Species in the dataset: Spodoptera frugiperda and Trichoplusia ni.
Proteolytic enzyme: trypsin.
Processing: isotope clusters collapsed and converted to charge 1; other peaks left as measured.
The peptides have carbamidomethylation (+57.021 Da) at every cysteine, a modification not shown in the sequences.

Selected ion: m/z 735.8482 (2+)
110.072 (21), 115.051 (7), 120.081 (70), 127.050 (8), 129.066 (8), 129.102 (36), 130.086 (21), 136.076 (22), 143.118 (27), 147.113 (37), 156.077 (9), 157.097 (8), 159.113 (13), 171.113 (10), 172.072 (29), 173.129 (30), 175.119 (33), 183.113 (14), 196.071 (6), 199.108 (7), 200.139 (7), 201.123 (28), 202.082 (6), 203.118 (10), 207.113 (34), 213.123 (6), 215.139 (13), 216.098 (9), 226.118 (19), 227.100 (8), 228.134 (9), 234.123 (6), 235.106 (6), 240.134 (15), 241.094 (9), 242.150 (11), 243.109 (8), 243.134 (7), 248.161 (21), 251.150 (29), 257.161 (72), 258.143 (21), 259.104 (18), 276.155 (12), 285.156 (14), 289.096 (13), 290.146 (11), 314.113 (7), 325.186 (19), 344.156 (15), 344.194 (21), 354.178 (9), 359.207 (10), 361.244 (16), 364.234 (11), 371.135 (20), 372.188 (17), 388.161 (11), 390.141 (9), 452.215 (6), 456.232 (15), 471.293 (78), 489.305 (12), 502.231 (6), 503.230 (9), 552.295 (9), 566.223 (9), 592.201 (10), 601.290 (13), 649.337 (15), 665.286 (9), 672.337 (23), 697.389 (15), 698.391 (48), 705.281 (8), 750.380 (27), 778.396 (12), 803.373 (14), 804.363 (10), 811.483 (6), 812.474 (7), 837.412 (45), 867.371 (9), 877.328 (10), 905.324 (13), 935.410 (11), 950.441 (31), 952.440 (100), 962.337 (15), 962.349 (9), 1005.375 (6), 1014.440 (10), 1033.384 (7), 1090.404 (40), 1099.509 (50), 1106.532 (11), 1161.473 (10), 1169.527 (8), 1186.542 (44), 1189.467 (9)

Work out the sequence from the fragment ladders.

With a charge of 2+, the precursor at m/z 735.8482 amounts to 1469.682 Da as a neutral molecule.

y-ion series, C-terminus onward, starting at 19.018 (water plus a proton):
y1 147.113: +128.095 = K
y2 248.161: +101.048 = T
y3 361.244: +113.083 = L/I
y4 489.305: +128.061 = Q
y5 649.337: +160.032 = C(+57.02)
y6 750.380: +101.043 = T
y7 837.412: +87.032 = S
y8 952.440: +115.028 = perhaps D
y9 1099.509: +147.069 = F
y10 1186.542: +87.033 = S
From the last y ion to the whole peptide (MH+): 284.15 = a gap (could be F + H, or Q + R, in either order)

With a proton (1.007) as the starting point, the b ladder from the N-terminus reads:
b ion 115.051: +114.044 = perhaps N, or G + G
b ion 172.072: +57.021 = G
b ion 285.156: +113.084 = L/I
b ion 372.188: +87.032 = S

These steps get as far as {114.044}GLSF{115.028}STCQLTK, leaving the gaps open. Each L may be isoleucine.

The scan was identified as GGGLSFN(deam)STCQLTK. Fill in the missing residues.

114.044 = GG (calculated 114.043)
115.028 = N(deam) (calculated 115.027)
Whole peptide: calculated 1469.682 Da, measured 1469.682.

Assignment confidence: near certain
Peaks accounted for: 115.051 = b2; 120.081 = immonium F; 129.102 = y1-H2O; 130.086 = y1-NH3; 147.113 = y1; 172.072 = b3; 228.134 = int. GGL; 240.134 = int. GLS-H2O; 248.161 = y2; 257.161 = a4; 258.143 = int. GLS; 285.156 = b4; 344.194 = a5; 354.178 = b5-H2O; 361.244 = y3; 372.188 = b5; 471.293 = y4-H2O; 489.305 = y4; 503.230 = int. TCQL; 649.337 = y5; 750.380 = y6; 837.412 = y7; 935.410 = y8-NH3; 952.440 = y8; 1099.509 = y9; 1186.542 = y10